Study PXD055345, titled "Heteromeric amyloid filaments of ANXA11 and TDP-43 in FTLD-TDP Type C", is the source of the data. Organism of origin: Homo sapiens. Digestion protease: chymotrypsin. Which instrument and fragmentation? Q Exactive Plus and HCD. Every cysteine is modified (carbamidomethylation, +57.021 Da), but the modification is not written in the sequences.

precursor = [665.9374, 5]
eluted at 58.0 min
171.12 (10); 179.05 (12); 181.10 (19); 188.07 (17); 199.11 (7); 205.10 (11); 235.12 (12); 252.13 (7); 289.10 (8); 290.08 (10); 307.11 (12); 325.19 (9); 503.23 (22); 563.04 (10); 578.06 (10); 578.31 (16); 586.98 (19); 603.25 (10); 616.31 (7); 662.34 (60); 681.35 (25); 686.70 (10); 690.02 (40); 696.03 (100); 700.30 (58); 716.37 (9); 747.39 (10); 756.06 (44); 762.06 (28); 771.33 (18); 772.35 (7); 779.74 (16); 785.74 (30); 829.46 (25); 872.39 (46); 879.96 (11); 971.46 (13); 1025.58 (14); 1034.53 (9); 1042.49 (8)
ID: KIYRERDSERAPASVPETPTAVTAPHSSSW
Reliability: highly likely
Precursor mass error: +0.6 ppm
From protein: Phosphatidylserine lipase ABHD16A (ABHD16A, O95870)
Order not shown by the fragments: K1-V15, P16-E17, P19-T20, H26-S29
Fragment assignments: internal TP-H2O 181.10; internal TP 199.11; y1+ 205.10; internal PH 235.12; b15+++ 586.98; y5+ 603.25; b17+++ 662.34; b18+++ 696.03; y6+ 700.30; b20+++ 762.06; y7+ 771.33; b21+++ 785.74; y8+ 872.39; b15++ 879.96; y9+ 971.46; b18-H2O++ 1034.53; y10+ 1042.49